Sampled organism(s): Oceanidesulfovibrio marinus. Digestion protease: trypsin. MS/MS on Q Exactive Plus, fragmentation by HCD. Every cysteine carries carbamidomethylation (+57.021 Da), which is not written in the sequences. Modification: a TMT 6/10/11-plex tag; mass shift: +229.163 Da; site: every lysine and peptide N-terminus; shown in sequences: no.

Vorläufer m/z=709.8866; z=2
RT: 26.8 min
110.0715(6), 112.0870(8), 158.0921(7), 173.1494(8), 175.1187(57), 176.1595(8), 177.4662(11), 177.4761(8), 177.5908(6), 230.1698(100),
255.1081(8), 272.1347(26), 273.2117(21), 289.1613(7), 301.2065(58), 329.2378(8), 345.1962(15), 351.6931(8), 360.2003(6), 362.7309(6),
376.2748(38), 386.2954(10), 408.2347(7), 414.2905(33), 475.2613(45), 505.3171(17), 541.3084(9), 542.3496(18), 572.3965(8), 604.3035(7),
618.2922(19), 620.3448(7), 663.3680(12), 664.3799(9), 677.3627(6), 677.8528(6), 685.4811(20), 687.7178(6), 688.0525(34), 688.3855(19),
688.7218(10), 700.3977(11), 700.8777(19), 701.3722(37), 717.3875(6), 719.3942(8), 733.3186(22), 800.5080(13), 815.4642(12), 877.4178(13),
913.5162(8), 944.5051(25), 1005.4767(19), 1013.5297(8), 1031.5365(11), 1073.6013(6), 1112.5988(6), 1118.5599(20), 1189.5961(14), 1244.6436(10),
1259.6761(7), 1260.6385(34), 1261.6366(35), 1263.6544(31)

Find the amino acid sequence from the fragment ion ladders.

With m/z 709.8866 and charge 2+, the precursor has a neutral mass of 1417.759 Da.

The y series goes from the C-terminus, and its starting value is water plus a proton (19.018):
y1 175.1187: +156.1009 = R
y2 289.1613: +114.0426 = N
y4 475.2613: +186.1000 = perhaps S + V (order unknown)
y5 604.3035: +129.0422 = E
y6 717.3875: +113.0840 = L/I
y7 877.4178: +160.0303 = C(+57.02)
y8 1005.4767: +128.0589 = Q
y9 1118.5599: +113.0832 = L/I
Last y ion to whole peptide (MH+): 300.21 = A with the terminal +229.16

Take a proton (1.007) as the start and read the b series from the N-terminus:
b1 301.2065: +300.1992 = A with the terminal +229.16
b2 414.2905: +113.0840 = L/I
b3 542.3496: +128.0591 = Q
b5 815.4642: +273.1146 = perhaps C(+57.02) + L/I, or S + W (order unknown)
b6 944.5051: +129.0409 = E
b7 1031.5365: +87.0314 = S
b9 1244.6436: +213.1071 = perhaps G + R, or N + V (order unknown)
Remaining mass between the last b ion and MH+ - H2O: 156.11 = R

b 1031.5365 plus y 289.1613 differs from the neutral mass plus two protons by 99.08 = V

The match is the peptide AIQCLESVNR. Its calculated mass is 1417.755 Da. The steps do not tell L from I, so the letters chosen there are not shown by the ladders.

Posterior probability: 0.99
Fragment ions:
m/z 112.0870: Imm-R-NH3
m/z 158.0921: y1-NH3
m/z 175.1187: y1
m/z 230.1698: intact tag
m/z 272.1347: y2-NH3
m/z 273.2117: a1
m/z 289.1613: y2
m/z 301.2065: b1
m/z 386.2954: a2
m/z 414.2905: b2
m/z 475.2613: y4
m/z 542.3496: b3
m/z 604.3035: y5
m/z 700.8777: parent-H2O²⁺
m/z 701.3722: parent-NH3²⁺
m/z 717.3875: y6
m/z 815.4642: b5
m/z 877.4178: y7
m/z 944.5051: b6
m/z 1005.4767: y8
m/z 1013.5297: b7-H2O
m/z 1031.5365: b7
m/z 1112.5988: b8-H2O
m/z 1118.5599: y9
m/z 1244.6436: b9